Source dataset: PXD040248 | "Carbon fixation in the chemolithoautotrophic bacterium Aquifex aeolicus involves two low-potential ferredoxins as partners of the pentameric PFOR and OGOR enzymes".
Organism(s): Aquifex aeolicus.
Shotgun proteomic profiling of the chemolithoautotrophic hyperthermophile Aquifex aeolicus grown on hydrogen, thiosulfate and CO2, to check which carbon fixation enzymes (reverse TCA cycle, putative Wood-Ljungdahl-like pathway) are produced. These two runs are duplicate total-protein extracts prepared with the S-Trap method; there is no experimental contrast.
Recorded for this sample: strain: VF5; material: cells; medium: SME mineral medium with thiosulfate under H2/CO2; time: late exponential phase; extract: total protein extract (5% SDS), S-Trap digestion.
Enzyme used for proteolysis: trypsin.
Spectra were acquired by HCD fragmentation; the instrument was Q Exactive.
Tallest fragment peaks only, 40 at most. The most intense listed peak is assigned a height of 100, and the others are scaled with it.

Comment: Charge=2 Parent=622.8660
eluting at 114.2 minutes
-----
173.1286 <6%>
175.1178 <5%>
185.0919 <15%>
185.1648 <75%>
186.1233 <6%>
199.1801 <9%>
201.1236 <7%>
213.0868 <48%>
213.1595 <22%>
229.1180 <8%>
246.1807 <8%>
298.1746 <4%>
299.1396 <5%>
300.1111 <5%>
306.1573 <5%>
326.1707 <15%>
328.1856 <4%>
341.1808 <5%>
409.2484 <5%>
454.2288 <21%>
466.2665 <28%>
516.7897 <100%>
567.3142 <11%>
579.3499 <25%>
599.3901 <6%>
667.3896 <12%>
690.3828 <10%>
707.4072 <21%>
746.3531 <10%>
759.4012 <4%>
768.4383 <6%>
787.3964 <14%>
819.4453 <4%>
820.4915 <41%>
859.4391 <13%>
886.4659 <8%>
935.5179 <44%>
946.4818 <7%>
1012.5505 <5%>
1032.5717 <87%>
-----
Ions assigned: [(246.1807, "y2 +VK"), (409.2484, "y3 +Y"), (466.2665, "y4 +G"), (579.3499, "y5 +I"), (707.4072, "y6 +Q"), (820.4915, "y7 +I"), (935.5179, "y8 +D"), (1032.5717, "y9 +P"), (516.7897, "y9(2+)"), (213.1595, "b2 +IV"), (690.3828, "y6-NH3"), (185.1648, "a2"), (185.0919, "int(PD-CO)"), (201.1236, "int(DI-CO)"), (213.0868, "int(PD)"), (229.1180, "int(DI)"), (326.1707, "int(PDI)"), (454.2288, "int(PDIQ)"), (567.3142, "int(PDIQI)")]
Assignment: IVPDIQIGYVK (99%)
Error: -0.1 ppm; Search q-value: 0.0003; Specificity: one end was not made by the enzyme; Order not shown by the fragments: I1-V2, V10-K11